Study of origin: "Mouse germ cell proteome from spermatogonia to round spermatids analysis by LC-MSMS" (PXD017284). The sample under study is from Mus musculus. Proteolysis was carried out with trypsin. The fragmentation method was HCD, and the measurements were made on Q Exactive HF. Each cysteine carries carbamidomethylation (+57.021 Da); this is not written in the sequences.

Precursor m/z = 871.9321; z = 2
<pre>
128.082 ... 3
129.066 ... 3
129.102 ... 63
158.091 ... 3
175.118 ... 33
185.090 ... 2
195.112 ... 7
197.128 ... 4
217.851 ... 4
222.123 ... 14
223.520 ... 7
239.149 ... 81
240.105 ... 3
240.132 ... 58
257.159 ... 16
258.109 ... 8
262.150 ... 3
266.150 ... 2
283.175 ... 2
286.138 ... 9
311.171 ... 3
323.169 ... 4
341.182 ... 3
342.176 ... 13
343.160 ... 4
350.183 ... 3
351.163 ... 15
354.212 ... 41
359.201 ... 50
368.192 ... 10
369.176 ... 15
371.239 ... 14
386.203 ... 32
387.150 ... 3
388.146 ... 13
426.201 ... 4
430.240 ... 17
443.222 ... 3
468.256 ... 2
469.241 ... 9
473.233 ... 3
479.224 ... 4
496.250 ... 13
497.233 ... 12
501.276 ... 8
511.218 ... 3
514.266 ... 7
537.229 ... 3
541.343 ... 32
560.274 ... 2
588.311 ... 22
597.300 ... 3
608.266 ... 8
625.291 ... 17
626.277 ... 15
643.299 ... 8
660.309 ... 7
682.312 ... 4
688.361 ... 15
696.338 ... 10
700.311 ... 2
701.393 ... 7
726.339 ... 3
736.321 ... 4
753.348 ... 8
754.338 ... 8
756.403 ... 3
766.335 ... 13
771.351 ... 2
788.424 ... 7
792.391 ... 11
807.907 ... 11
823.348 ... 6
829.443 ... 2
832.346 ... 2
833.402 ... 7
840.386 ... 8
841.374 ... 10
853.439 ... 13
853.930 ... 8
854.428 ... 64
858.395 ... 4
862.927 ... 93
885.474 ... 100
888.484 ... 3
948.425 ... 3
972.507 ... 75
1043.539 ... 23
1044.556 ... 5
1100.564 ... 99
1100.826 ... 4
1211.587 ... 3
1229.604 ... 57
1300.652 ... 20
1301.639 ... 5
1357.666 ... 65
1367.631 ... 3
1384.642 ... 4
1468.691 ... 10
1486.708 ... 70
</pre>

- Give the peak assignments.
  175.118 is y1; 262.150 is y2; 359.201 is y3; 430.240 is y4; 501.276 is y5; 588.311 is y6; 701.393 is y7; 788.424 is y8; 885.474 is y9; 972.507 is y10; 1043.539 is y11; 1100.564 is y12; 1229.604 is y13; 1300.652 is y14; 1357.666 is y15; 1486.708 is y16; 807.907 is y17++; 257.159 is b2; 386.203 is b3; 443.222 is b4; 514.266 is b5; 643.299 is b6; 771.351 is b8; 858.395 is b9; 158.091 is y1-NH3; 342.176 is y3-NH3; 1211.587 is y13-H2O; 1468.691 is y16-H2O; 239.149 is b2-H2O; 240.132 is b2-NH3; 368.192 is b3-H2O; 369.176 is b3-NH3; 426.201 is b4-NH3; 496.250 is b5-H2O; 497.233 is b5-NH3; 625.291 is b6-H2O; 626.277 is b6-NH3; 682.312 is b7-H2O; 753.348 is b8-H2O; 754.338 is b8-NH3; 840.386 is b9-H2O; 841.374 is b9-NH3; 1367.631 is b15-NH3; 862.927 is precursor-H2O++; 129.066 is int GA; 185.090 is int SP; 258.109 is int EGA; 343.160 is int ASPS; 387.150 is int EGAE

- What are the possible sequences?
  QKEGAEGASPSLSAAPSR, 0.99